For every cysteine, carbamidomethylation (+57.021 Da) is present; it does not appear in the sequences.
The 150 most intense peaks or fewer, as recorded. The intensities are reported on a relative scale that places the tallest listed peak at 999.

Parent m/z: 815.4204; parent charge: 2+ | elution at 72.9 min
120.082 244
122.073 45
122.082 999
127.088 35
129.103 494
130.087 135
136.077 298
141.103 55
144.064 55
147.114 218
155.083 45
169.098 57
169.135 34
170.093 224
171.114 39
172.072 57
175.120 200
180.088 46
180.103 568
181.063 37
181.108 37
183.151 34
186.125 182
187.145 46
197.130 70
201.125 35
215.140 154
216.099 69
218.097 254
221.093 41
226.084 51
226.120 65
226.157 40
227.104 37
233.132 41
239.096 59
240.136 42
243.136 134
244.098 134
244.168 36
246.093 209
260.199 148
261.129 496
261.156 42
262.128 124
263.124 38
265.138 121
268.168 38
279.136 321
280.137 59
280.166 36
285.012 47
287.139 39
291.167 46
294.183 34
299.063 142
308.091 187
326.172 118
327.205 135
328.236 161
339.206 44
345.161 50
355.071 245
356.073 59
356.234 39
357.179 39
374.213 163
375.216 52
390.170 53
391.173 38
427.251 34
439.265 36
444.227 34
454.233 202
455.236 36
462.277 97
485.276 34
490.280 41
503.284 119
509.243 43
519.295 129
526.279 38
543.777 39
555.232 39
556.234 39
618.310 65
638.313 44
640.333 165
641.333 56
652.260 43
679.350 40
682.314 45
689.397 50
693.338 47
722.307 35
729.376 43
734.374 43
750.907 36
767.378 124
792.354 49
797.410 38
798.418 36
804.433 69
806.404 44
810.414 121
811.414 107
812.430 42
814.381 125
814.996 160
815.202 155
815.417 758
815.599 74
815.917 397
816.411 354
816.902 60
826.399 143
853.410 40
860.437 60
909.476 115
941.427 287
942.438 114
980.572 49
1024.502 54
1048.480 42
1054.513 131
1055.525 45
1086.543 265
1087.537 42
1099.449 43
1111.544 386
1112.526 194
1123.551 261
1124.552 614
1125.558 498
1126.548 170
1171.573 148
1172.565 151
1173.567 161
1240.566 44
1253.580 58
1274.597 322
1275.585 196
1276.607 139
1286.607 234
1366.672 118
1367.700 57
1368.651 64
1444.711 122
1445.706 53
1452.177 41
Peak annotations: 129.103 = y1-H2O, 130.087 = y1-NH3, 136.077 = immonium Y, 147.114 = y1, 169.098 = b2-NH3, 186.125 = b2, 226.120 = b3-NH3, 291.167 = y3, 328.236 = a4, 339.206 = b4-NH3, 356.234 = b4, 357.179 = GLDA internal, 454.233 = y4, 455.236 = y4 iso1, 462.277 = KGIY internal, 519.295 = b5, 640.333 = y6, 641.333 = y6 iso1, 689.397 = b7, 804.433 = b8, 806.404 = parent-H2O 2+, 815.417 = parent 2+, 815.917 = parent 2+ iso1, 826.399 = y8, 941.427 = y9, 942.438 = y9 iso1, 1054.513 = y10, 1055.525 = y10 iso1, 1111.544 = y11, 1274.597 = y12, 1444.711 = y14, 1445.706 = y14 iso1
Peptide: GKGIYGLDADSVYGSK
Match probability: 90%
Mods: none | Molecular formula: C72H112N18O25 | Precursor mass error: +13.3 ppm | Explained intensity: 29% | Cleavages seen: 10 of 15 | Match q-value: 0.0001 | Precursor neutral mass: 1628.826 Da

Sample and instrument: Organisms in this study: Ixodes scapularis and Oryctolagus cuniculus. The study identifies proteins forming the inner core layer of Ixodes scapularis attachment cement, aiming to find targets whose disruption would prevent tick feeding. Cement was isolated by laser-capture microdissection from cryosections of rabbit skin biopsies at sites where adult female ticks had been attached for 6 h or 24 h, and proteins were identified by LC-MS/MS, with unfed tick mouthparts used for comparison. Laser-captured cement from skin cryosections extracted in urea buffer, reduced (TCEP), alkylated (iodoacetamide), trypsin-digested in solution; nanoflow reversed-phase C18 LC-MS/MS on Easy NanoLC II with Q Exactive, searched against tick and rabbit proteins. Sample details: extract: urea protein extract, trypsin digest. Cleavage enzyme: trypsin. The mass spectrometer used for acquisition was Q Exactive HF.